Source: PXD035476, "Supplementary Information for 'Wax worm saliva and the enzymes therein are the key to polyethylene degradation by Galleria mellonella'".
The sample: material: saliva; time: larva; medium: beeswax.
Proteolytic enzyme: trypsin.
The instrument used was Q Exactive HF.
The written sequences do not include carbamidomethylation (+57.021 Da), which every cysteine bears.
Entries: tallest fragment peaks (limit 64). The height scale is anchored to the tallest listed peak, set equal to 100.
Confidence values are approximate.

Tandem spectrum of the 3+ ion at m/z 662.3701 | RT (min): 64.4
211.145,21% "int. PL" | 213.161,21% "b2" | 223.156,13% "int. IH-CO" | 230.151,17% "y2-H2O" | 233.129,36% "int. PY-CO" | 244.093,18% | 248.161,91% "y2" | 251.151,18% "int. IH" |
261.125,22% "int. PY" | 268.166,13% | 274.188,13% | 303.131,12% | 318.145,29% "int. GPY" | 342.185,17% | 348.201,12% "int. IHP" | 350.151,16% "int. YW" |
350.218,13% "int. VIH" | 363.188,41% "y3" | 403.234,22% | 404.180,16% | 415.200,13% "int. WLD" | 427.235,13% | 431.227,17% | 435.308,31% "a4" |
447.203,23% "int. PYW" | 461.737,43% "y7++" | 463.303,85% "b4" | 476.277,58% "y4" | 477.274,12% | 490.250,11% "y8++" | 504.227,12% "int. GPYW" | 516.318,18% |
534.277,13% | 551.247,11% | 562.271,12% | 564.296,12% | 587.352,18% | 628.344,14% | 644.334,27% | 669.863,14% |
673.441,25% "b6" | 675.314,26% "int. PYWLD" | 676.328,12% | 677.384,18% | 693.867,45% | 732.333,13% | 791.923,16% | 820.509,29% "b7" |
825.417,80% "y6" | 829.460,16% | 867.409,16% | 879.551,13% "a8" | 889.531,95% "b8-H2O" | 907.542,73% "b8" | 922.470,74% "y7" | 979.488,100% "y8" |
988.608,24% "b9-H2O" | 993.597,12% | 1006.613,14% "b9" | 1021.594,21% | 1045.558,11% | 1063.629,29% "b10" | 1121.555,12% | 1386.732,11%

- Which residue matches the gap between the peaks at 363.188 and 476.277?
  Spacing 113.089 -> leucine or isoleucine (L/I), residue mass 113.084.

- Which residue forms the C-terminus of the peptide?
  K = lysine.

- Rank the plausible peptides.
  LVIHPLFSVGPYWLDTK
Confidence: 0.99

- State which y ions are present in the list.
  y2, y3, y4, y6, y7 and y8.

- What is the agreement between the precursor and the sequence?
  The calculated m/z equals 662.3680; accordingly, the error equals +3.1 ppm.